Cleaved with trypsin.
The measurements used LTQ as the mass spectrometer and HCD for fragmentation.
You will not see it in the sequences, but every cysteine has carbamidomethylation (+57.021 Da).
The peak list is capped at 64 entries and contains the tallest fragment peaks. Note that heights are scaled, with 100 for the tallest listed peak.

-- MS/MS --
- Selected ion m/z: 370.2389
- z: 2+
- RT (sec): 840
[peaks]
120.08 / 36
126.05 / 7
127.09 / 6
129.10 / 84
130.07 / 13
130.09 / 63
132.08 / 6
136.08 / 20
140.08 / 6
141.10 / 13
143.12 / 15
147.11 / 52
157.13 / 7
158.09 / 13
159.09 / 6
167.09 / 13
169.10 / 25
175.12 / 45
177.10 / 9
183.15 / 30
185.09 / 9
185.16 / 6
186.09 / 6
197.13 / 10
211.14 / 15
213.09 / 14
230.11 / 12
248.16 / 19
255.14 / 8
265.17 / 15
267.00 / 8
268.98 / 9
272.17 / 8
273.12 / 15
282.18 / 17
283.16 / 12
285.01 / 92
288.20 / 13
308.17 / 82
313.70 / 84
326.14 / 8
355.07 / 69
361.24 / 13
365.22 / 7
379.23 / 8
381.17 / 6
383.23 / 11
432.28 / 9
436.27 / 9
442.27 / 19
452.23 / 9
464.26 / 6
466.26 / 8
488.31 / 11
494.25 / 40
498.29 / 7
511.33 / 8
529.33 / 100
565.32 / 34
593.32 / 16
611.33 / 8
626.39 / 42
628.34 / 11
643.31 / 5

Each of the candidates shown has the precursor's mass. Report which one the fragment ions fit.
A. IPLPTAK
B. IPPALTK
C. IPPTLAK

Answer: B (IPPALTK).

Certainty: secure
Fragment assignments: 529.33 (y5), 129.10 (y1-H2O), 313.70 (y6^2+), 130.09 (y1-NH3), 147.11 (y1), 626.39 (y6), 183.15 (a2), 248.16 (y2), 282.18 (int PAL), 211.14 (b2), 265.17 (y5^2+), 361.24 (y3), 383.23 (int PALT), 432.28 (y4), 379.23 (b4), 511.33 (y5-H2O)